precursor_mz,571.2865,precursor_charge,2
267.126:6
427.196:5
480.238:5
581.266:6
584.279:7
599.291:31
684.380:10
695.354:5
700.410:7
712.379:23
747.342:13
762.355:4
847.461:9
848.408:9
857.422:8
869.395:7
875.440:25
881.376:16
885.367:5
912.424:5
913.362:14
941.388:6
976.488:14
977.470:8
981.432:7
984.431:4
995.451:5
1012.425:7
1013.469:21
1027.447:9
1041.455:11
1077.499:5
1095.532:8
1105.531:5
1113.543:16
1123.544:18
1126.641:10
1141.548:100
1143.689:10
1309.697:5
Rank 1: KTMTHIYTF (very high)
PTMs: none | Chemical formula: C53H80N12O14S | Calculated mass: 1140.5638 Da | Precursor mass error: -4.7 ppm | Cleavages seen: 6 of 8 | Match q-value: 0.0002 | Source protein: E3 ubiquitin-protein ligase TRIM69 (TRIM69, Q86WT6) | Position in protein: 460-468 | Residues whose order the peaks leave open: M3-H5
Assigned peaks:
ion	m/z
b8-NH3++	480.24
b5	599.29
a6	684.38
b6-NH3	695.35
b6	712.38
b7-H2O	857.42
b7	875.44
y7	912.42
b8	976.49
y8-H2O	995.45
y8	1013.47

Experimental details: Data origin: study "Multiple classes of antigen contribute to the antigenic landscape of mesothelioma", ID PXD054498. Taxonomy: Homo sapiens. The sample: material: pleural effusion cells; clinical group: epithelioid malignant pleural mesothelioma; extract: HLA class I peptides (W6/32 immunoprecipitation). The peptides were not produced by a protease digestion step. The instrument used was Bruker Daltonics timsTOF series.